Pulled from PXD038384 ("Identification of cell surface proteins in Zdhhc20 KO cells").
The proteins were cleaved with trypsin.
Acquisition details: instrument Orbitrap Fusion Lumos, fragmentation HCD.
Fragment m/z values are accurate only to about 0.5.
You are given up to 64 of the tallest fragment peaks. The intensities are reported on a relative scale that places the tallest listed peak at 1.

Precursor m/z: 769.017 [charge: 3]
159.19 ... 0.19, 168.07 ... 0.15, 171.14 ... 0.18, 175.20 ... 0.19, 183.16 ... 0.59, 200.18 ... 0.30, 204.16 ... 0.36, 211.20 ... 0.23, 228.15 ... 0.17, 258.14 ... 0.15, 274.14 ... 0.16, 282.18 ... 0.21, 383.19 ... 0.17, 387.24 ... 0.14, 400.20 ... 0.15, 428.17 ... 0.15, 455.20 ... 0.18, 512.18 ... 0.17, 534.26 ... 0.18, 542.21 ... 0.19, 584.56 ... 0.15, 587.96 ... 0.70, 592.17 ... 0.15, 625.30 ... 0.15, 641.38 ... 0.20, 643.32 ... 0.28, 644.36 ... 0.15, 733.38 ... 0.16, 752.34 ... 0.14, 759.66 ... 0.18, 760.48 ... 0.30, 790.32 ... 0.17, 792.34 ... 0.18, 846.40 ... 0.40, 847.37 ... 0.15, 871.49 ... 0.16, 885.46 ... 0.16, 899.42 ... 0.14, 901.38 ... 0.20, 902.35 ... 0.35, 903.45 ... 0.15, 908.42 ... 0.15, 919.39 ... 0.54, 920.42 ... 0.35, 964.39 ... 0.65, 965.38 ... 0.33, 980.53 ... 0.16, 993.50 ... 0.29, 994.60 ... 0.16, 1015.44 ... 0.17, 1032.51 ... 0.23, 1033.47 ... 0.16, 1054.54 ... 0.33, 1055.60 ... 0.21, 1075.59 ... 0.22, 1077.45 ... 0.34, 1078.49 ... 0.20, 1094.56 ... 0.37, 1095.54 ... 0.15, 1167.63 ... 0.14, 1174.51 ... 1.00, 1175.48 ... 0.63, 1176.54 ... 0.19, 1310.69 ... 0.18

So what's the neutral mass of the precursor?
Applying (m/z − 1.00728) × 3 yields 2304.029 Da.

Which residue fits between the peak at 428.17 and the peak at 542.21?
The residue mass of asparagine (N) is 114.04, which matches the gap of 114.04.

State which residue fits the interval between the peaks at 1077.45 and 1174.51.
The separation is 97.06, consistent with proline (P) at residue mass 97.05.

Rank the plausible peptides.
1. NPSENTFELVPLGDEEEEEK [99%]

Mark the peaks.
y10	1174.51
y10^2+	587.96
y8	964.39
y10 M+1	1175.48
b8	919.39
b8 M+1	920.42
b8-NH3	902.35
y9	1077.45
y8 M+1	965.38
b6	643.32
b9	1032.51
b3-NH3	282.18
y9 M+1	1078.49
b8-H2O	901.38
b5	542.21
y4	534.26
y6	792.34
b7	790.32
b18^2+ or b9-NH3	1015.44
b9 M+1	1033.47
b6 M+1	644.36
b8-NH3 M+1	903.45
a4	400.20
b6-H2O	625.30
b4	428.17
y2-H2O	258.14
y3-H2O	387.24

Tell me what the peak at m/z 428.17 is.
That peak, m/z 428.17, is b4: the first 4 residues (NPSE), charge 1+.

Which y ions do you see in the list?
y4, y6, y8, y9 and y10.

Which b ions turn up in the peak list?
b4, b5, b6, b7, b8 and b9.